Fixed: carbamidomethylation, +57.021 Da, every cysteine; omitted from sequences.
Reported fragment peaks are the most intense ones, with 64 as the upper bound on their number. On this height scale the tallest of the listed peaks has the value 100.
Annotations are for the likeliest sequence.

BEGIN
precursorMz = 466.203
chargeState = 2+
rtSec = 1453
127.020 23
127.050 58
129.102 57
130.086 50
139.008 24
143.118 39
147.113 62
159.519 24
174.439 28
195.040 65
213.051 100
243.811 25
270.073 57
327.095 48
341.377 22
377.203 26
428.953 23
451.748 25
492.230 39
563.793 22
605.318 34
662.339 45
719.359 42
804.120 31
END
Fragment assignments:
* 147.113 = y1+
* 377.203 = y3+
* 492.230 = y4+
* 605.318 = y5+
* 662.339 = y6+
* 719.359 = y7+
* 213.051 = b2+
* 270.073 = b3+
* 327.095 = b4+
* 129.102 = y1-H2O+
* 130.086 = y1-NH3+
* 195.040 = b2-H2O+
Peptide call: DN[-17.0265]GGIDTEK 75%
Neutral mass: 930.391 Da

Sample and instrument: The sample material stems from Trichoplusia ni. Experimental condition: strain: High Five cells; material: purified recombinant human UBR4/KCMF1/CALM1 complex with copurified insect proteins; extract: HisTrap affinity and size-exclusion purification. The enzyme used for digestion was trypsin. The mass spectrometer used was Orbitrap Exploris 480, with HCD as the fragmentation method.